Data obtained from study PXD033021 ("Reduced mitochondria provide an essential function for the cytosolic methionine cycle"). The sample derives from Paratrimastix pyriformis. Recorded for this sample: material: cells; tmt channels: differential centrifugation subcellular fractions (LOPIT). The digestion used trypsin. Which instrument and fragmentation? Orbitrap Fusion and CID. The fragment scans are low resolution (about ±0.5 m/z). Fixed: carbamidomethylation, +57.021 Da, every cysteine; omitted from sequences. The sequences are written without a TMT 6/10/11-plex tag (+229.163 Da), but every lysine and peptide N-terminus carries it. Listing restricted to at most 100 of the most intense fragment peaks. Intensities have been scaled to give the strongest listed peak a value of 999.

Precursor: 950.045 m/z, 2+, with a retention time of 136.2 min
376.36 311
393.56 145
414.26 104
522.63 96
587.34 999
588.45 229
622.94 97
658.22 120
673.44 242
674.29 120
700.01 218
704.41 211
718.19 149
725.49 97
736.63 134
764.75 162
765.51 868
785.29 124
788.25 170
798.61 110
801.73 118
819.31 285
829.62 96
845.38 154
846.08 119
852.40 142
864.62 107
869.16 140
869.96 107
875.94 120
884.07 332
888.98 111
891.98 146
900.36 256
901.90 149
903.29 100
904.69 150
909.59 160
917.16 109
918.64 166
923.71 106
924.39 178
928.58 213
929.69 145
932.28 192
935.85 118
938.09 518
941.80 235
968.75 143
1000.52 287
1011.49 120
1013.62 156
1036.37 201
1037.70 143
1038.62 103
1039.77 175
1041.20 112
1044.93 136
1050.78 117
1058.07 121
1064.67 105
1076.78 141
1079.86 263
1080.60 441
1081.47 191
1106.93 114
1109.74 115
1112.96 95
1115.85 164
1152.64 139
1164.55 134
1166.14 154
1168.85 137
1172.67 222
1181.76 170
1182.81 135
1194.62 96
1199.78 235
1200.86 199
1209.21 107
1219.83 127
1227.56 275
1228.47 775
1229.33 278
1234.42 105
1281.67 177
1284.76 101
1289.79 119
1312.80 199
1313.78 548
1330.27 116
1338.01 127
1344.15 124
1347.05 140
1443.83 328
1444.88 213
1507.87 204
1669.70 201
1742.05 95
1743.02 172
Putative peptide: LLTCAFTYIPNK, probability 99%
PTMs: only the fixed ones
Chemical formula: C83[13C]8H145N17[15N]2O22S
Theoretical neutral mass: 1898.0741 Da
Share of listed intensity explained: 15%
Cleavages seen: 4 of 11
From protein: Uncharacterized protein (PAPYR_7772, A0ABQ8UHE5)
Order taken from the database: L1-L2, T3-Y8, P10-N11
Fragment ions:
m/z 376.36: y1
m/z 587.34: y3
m/z 588.45: y3 M+1
m/z 1181.76: b8-H2O
m/z 1199.78: b8
m/z 1200.86: b8 M+1
m/z 1312.80: b9
m/z 1443.83: y10
m/z 1444.88: y10 M+1